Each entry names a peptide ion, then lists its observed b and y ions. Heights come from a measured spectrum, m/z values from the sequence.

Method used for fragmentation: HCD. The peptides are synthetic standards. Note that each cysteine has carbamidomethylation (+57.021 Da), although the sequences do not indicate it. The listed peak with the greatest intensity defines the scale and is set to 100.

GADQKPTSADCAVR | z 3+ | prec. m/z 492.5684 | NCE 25
m/z 129.066, rel 33.3, id b2 | m/z 175.119, rel 6.8, id y1 | m/z 244.093, rel 22.9, id b3 | m/z 253.131, rel 6.6, id y4(2+) | m/z 274.187, rel 6.4, id y2 | m/z 310.645, rel 9.4, id y5(2+) | m/z 345.224, rel 18.1, id y3 | m/z 346.163, rel 7.8, id y6(2+) |
m/z 349.677, rel 0.6, id b7(2+) | m/z 389.679, rel 2.9, id y7(2+) | m/z 393.193, rel 1.9, id b8(2+) | m/z 486.225, rel 4.8, id b10(2+) | m/z 488.729, rel 8.3, id y9(2+) | m/z 500.246, rel 0.8, id b5 | m/z 505.255, rel 31.6, id y4 | m/z 552.777, rel 26.0, id y10(2+) |
m/z 566.240, rel 0.8, id b11(2+) | m/z 616.806, rel 17.2, id y11(2+) | m/z 620.282, rel 47.9, id y5 | m/z 674.320, rel 100.0, id y12(2+) | m/z 691.319, rel 17.1, id y6 | m/z 698.347, rel 5.5, id b7 | m/z 778.351, rel 10.2, id y7 | m/z 785.379, rel 8.4, id b8 |
m/z 856.416, rel 4.0, id b9 | m/z 879.399, rel 3.4, id y8 | m/z 971.443, rel 3.3, id b10 | m/z 976.452, rel 30.7, id y9

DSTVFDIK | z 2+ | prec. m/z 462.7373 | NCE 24
m/z 147.113, rel 32.8, id y1 | m/z 203.066, rel 30.5, id b2 | m/z 260.197, rel 59.8, id y2 | m/z 304.114, rel 8.6, id b3 | m/z 311.184, rel 7.7, id y5(2+) | m/z 361.708, rel 9.7, id y6(2+) | m/z 375.224, rel 12.4, id y3 | m/z 405.224, rel 8.4, id y7(2+) |
m/z 522.292, rel 100.0, id y4 | m/z 621.361, rel 68.4, id y5 | m/z 722.408, rel 64.2, id y6

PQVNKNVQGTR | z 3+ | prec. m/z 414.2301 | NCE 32
m/z 175.119, rel 70.8, id y1 | m/z 226.119, rel 100.0, id b2 | m/z 276.167, rel 7.2, id y2 | m/z 325.187, rel 19.2, id b3 | m/z 333.188, rel 56.4, id y3 | m/z 341.188, rel 11.3, id b6(2+) | m/z 401.730, rel 18.7, id y7(2+) | m/z 439.230, rel 27.3, id b4 |
m/z 458.752, rel 20.4, id y8(2+) | m/z 461.247, rel 95.8, id y4 | m/z 483.262, rel 8.6, id b9(2+) | m/z 508.286, rel 10.6, id y9(2+) | m/z 560.315, rel 78.5, id y5 | m/z 572.315, rel 12.3, id y10(2+) | m/z 674.358, rel 72.3, id y6 | m/z 802.453, rel 23.3, id y7 |
m/z 916.496, rel 25.1, id y8

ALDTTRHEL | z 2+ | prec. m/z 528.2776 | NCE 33
m/z 132.102, rel 9.9, id y1 | m/z 185.128, rel 33.1, id b2 | m/z 300.155, rel 4.7, id b3 | m/z 398.203, rel 7.6, id y3 | m/z 398.209, rel 7.6, id b7(2+) | m/z 436.217, rel 14.6, id y7(2+) | m/z 462.730, rel 17.8, id b8(2+) | m/z 492.759, rel 10.6, id y8(2+) |
m/z 655.352, rel 10.3, id y5 | m/z 658.352, rel 10.5, id b6 | m/z 756.400, rel 32.5, id y6 | m/z 795.411, rel 9.0, id b7 | m/z 871.427, rel 100.0, id y7

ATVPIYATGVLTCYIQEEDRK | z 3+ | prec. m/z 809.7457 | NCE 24
m/z 173.092, rel 5.1, id b2 | m/z 272.160, rel 1.5, id b3 | m/z 303.214, rel 2.7, id y2 | m/z 369.213, rel 1.7, id b4 | m/z 418.241, rel 0.4, id y3 | m/z 482.297, rel 1.0, id b5 | m/z 547.283, rel 0.6, id y4 | m/z 645.361, rel 1.0, id b6 |
m/z 671.309, rel 0.5, id y10(2+) | m/z 676.326, rel 1.1, id y5 | m/z 727.851, rel 1.5, id y11(2+) | m/z 777.385, rel 1.2, id y12(2+) | m/z 805.896, rel 7.5, id y13(2+) | m/z 856.420, rel 9.4, id y14(2+) | m/z 891.938, rel 13.0, id y15(2+) | m/z 917.469, rel 0.4, id y7 |
m/z 973.470, rel 41.1, id y16(2+) | m/z 1030.012, rel 6.9, id y17(2+) | m/z 1078.538, rel 100.0, id y18(2+) | m/z 1128.073, rel 5.3, id y19(2+) | m/z 1240.563, rel 0.5, id y9 | m/z 1341.610, rel 0.4, id y10 | m/z 1454.694, rel 0.4, id y11

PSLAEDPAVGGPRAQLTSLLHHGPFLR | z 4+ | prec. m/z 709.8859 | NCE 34
m/z 175.119, rel 31.8, id y1 | m/z 185.092, rel 91.9, id b2 | m/z 288.203, rel 3.4, id y2 | m/z 298.176, rel 42.2, id b3 | m/z 363.706, rel 37.6, id y6(2+) | m/z 369.213, rel 18.4, id b4 | m/z 432.235, rel 42.7, id y7(2+) | m/z 435.271, rel 1.7, id y3 |
m/z 488.777, rel 8.5, id y8(2+) | m/z 498.256, rel 9.9, id b5 | m/z 532.324, rel 20.4, id y4 | m/z 545.319, rel 8.2, id y9(2+) | m/z 588.835, rel 3.1, id y10(2+) | m/z 589.346, rel 94.1, id y5 | m/z 613.283, rel 22.9, id b6 | m/z 634.027, rel 2.2, id y17(3+) |
m/z 639.359, rel 2.2, id y11(2+) | m/z 653.034, rel 5.3, id y18(3+) | m/z 704.380, rel 5.0, id b21(3+) | m/z 709.736, rel 4.3, id y20(3+) | m/z 723.870, rel 3.1, id b15(2+) | m/z 726.405, rel 84.4, id y6 | m/z 742.087, rel 100.0, id y21(3+) | m/z 780.429, rel 19.3, id y22(3+) |
m/z 823.443, rel 22.0, id y23(3+) | m/z 847.122, rel 28.9, id y24(3+) | m/z 850.447, rel 6.0, id b25(3+) | m/z 863.464, rel 40.9, id y7 | m/z 874.452, rel 4.9, id b18(2+) | m/z 880.441, rel 2.8, id b9 | m/z 884.817, rel 9.4, id y25(3+) | m/z 913.828, rel 11.9, id y26(3+) |
m/z 950.537, rel 5.2, id y17(2+) | m/z 976.548, rel 11.5, id y8 | m/z 979.048, rel 31.5, id y18(2+) | m/z 987.536, rel 3.3, id b20(2+) | m/z 1028.582, rel 10.3, id y19(2+) | m/z 1064.100, rel 4.4, id y20(2+) | m/z 1112.627, rel 42.3, id y21(2+) | m/z 1170.140, rel 8.4, id y22(2+) |
m/z 1176.664, rel 4.0, id y10 | m/z 1234.661, rel 6.6, id y23(2+) | m/z 1270.180, rel 5.5, id y24(2+)

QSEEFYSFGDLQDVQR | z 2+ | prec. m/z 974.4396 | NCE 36
m/z 175.119, rel 31.0, id y1 | m/z 216.098, rel 16.4, id b2 | m/z 303.178, rel 19.5, id y2 | m/z 345.140, rel 13.6, id b3 | m/z 402.246, rel 68.9, id y3 | m/z 474.183, rel 10.8, id b4 | m/z 517.273, rel 20.6, id y4 | m/z 621.251, rel 3.6, id b5 |
m/z 645.331, rel 15.1, id y5 | m/z 758.416, rel 89.9, id y6 | m/z 873.442, rel 16.7, id y7 | m/z 930.464, rel 66.2, id y8 | m/z 1077.532, rel 49.0, id y9 | m/z 1164.564, rel 100.0, id y10 | m/z 1327.628, rel 49.5, id y11 | m/z 1474.696, rel 19.5, id y12 |
m/z 1603.739, rel 5.8, id y13 | m/z 1732.781, rel 1.2, id y14

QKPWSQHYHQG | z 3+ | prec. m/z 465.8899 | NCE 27
m/z 204.098, rel 7.1, id y2 | m/z 321.143, rel 6.4, id y5(2+) | m/z 341.157, rel 10.9, id y3 | m/z 504.220, rel 8.6, id y4 | m/z 521.728, rel 7.5, id y8(2+) | m/z 570.255, rel 100.0, id y9(2+) | m/z 634.302, rel 5.6, id y10(2+) | m/z 641.279, rel 8.9, id y5 |
m/z 856.370, rel 14.3, id y7

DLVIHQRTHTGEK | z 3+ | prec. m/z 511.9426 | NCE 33
m/z 147.113, rel 9.1, id y1 | m/z 229.118, rel 46.3, id b2 | m/z 276.155, rel 2.1, id y2 | m/z 328.187, rel 16.7, id b3 | m/z 333.177, rel 5.4, id y3 | m/z 414.720, rel 2.0, id y7(2+) | m/z 434.225, rel 7.8, id y4 | m/z 441.271, rel 1.2, id b4 |
m/z 478.749, rel 13.9, id y8(2+) | m/z 547.279, rel 63.6, id y9(2+) | m/z 571.283, rel 2.5, id y5 | m/z 603.821, rel 90.4, id y10(2+) | m/z 653.355, rel 100.0, id y11(2+) | m/z 672.331, rel 3.1, id y6 | m/z 694.357, rel 6.7, id b12(2+) | m/z 709.897, rel 2.4, id y12(2+) |
m/z 828.432, rel 2.1, id y7 | m/z 956.491, rel 6.3, id y8 | m/z 1093.550, rel 1.9, id y9